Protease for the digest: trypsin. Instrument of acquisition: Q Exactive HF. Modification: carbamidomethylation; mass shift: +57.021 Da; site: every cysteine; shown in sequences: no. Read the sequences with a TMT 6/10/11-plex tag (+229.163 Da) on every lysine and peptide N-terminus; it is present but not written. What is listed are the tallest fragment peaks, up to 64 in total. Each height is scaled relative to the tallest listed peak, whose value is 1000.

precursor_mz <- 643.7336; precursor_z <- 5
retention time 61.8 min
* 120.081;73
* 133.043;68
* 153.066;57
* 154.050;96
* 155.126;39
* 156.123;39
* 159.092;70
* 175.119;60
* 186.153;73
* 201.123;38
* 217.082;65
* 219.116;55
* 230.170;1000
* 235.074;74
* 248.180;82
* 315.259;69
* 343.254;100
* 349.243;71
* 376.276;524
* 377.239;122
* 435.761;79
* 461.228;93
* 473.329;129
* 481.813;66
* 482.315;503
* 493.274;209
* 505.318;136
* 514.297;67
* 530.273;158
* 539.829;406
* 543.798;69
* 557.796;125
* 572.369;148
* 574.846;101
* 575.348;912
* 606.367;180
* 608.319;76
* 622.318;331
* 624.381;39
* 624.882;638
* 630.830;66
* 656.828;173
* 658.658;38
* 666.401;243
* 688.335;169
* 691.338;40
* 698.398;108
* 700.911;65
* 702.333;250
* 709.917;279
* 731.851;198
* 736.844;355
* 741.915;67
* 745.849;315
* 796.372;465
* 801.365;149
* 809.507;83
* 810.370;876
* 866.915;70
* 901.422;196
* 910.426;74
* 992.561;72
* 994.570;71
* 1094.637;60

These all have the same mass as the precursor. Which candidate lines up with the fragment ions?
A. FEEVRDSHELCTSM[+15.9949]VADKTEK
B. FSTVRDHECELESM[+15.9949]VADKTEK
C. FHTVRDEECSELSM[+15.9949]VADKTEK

C, i.e. FHTVRDEECSELSM[+15.9949]VADKTEK.

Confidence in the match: high
Marked peaks: 120.081 -> imm. F; 133.043 -> imm. C(cam); 201.123 -> internal TV; 217.082 -> internal SE; 230.170 -> whole tag; 235.074 -> internal SM[+15.9949]; 349.243 -> a1; 376.276 -> y1; 377.239 -> b1; 435.761 -> b5 2+; 482.315 -> y4 2+; 493.274 -> b6 2+; 505.318 -> y2; 514.297 -> b2; 539.829 -> y5 2+; 557.796 -> b7 2+; 575.348 -> y6 2+; 606.367 -> y3; 622.318 -> b8 2+; 624.882 -> y7 2+; 666.401 -> y8-CH4SO 2+; 698.398 -> y8 2+; 702.333 -> b9 2+; 709.917 -> y9-CH4SO 2+; 736.844 -> b10-H2O 2+; 741.915 -> y9 2+; 745.849 -> b10 2+; 801.365 -> b11-H2O 2+; 810.370 -> b11 2+; 866.915 -> b12 2+; 901.422 -> b13-H2O 2+; 910.426 -> b13 2+